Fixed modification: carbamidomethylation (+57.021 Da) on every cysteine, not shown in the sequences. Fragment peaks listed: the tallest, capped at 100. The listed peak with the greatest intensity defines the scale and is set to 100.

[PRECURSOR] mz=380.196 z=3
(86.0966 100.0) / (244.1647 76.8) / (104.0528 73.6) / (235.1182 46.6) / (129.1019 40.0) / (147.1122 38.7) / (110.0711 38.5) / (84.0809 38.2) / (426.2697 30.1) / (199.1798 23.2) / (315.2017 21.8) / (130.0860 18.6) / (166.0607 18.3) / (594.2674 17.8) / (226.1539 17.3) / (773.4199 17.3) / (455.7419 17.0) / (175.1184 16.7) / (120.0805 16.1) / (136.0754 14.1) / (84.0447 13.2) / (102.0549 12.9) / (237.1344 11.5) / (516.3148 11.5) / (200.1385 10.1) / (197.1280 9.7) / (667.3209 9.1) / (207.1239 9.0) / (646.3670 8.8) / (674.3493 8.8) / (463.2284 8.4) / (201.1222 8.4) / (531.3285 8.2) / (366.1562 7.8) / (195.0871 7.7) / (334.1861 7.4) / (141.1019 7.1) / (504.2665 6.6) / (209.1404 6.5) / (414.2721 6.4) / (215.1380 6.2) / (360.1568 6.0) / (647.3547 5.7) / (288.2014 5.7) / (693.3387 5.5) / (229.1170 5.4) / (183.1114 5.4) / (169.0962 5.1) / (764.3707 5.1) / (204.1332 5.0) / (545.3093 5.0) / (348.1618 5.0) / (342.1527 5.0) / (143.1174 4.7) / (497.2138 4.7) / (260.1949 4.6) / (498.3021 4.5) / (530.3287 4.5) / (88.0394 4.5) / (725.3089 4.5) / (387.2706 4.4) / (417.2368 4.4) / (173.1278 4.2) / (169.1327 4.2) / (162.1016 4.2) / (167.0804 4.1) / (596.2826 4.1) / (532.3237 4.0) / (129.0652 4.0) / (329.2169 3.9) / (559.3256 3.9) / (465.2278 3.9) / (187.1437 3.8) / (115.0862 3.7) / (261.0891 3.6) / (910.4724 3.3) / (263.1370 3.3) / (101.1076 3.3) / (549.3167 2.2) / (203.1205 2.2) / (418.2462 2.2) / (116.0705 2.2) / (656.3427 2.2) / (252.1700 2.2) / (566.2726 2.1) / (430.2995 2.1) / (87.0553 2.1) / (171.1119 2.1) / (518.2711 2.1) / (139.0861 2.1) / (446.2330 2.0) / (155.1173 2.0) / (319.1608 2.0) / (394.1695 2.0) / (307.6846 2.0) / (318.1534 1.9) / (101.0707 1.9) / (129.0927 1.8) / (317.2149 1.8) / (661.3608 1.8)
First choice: MPHVEMVAPK (0.99)
Elemental formula: C50H83N13O13S2 | Calculated monoisotopic mass: 1137.5675 Da | Bond coverage: 9 of 9 | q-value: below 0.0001 | From protein: DYNC1I (MEDL_37936, A0A8S3T6Y6) | Observed mass: 1137.566 Da | Residues the ladder does not order: none
Annotated peaks:
m/z 147.1122: y1
m/z 244.1647: y2
m/z 315.2017: y3
m/z 414.2721: y4
m/z 545.3093: y5
m/z 674.3493: y6
m/z 773.4199: y7
m/z 910.4724: y8
m/z 455.7419: y8++
m/z 504.2665: y9++
m/z 366.1562: b3
m/z 465.2278: b4
m/z 594.2674: b5
m/z 725.3089: b6
m/z 129.1019: y1-H2O
m/z 130.0860: y1-NH3
m/z 226.1539: y2-H2O
m/z 656.3427: y6-H2O
m/z 566.2726: a5
m/z 334.1861: int. PHV
m/z 360.1568: int. VEM
m/z 463.2284: int. PHVE
m/z 497.2138: int. HVEM
m/z 693.3387: int. PHVEMV
m/z 84.0447: immonium E-H2O
m/z 84.0809: immonium K-NH3
m/z 101.1076: immonium K
m/z 102.0549: immonium E
m/z 104.0528: immonium M
m/z 110.0711: immonium H

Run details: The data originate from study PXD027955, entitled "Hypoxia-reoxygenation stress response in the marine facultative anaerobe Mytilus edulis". The material is from Mytilus edulis. Sample conditions: material: digestive gland mitochondria; extract: phosphoprotein enrichment; treatment: hypoxia-reoxygenation (10 min anoxia, 15 min reoxygenation). Proteolysis was carried out with trypsin. Run on Q Exactive.